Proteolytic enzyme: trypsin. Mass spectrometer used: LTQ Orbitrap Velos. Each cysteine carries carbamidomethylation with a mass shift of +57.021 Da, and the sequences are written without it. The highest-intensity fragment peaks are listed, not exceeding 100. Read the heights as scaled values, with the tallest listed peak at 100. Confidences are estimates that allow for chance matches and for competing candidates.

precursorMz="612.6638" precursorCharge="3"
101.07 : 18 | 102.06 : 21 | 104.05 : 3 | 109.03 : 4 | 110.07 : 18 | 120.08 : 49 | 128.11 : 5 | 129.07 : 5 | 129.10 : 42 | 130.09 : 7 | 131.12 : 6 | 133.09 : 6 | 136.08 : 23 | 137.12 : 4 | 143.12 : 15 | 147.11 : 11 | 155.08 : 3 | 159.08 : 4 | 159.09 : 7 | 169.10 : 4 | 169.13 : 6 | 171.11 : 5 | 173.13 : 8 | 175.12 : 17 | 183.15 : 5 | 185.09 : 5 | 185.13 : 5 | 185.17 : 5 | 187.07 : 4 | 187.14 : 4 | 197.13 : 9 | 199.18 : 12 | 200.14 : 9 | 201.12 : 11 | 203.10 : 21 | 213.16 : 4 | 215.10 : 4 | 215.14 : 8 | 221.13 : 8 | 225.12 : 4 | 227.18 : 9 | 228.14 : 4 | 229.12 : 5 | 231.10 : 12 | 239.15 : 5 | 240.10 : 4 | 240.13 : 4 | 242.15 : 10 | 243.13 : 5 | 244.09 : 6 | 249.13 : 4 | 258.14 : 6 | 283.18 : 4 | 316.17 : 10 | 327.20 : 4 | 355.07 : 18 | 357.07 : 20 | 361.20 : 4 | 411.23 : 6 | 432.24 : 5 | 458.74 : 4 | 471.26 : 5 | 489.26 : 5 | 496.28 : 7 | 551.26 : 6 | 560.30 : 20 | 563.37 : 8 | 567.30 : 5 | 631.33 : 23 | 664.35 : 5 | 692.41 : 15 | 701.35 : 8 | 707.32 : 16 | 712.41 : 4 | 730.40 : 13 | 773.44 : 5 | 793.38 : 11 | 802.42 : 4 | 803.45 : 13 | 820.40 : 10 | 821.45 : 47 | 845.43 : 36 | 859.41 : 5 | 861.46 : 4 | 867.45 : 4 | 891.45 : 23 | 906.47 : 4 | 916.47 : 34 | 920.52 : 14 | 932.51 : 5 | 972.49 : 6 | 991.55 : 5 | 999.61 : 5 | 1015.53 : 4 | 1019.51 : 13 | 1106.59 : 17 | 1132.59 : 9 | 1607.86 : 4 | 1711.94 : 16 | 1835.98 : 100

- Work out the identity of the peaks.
  y1+ +K: 147.11
y4+ +FLR: 563.37
y5+ +E: 692.41
y6+ +E: 821.45
y6++: 411.23
y7+ +V: 920.52
y8+ +A: 991.55
y8++: 496.28
y9+ +D: 1106.59
b3+ +RFQ: 432.24
b4+ +Q: 560.30
b5+ +A: 631.33
b5++: 316.17
b6+ +V: 730.40
b7+ +D: 845.43
b8+ +A: 916.47
b8++: 458.74
b9+ +V: 1015.53
y1-H2O+: 129.10
y1-NH3+: 130.09
y3-NH3++: 200.14
y6-H2O+: 803.45
p+: 1835.98
imm(Q): 101.07
imm(E): 102.06
imm(F): 120.08

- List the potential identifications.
    RFQQAVDAVEEFLRK - 99%

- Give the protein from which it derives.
  Cytokine-like nuclear factor N-PAC (GLYR1, Q5ZLS7), residues 78 to 92.

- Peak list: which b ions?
  b3, b4, b5, b6, b7, b8 and b9.

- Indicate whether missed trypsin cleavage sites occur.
  2, namely after R1 and R14.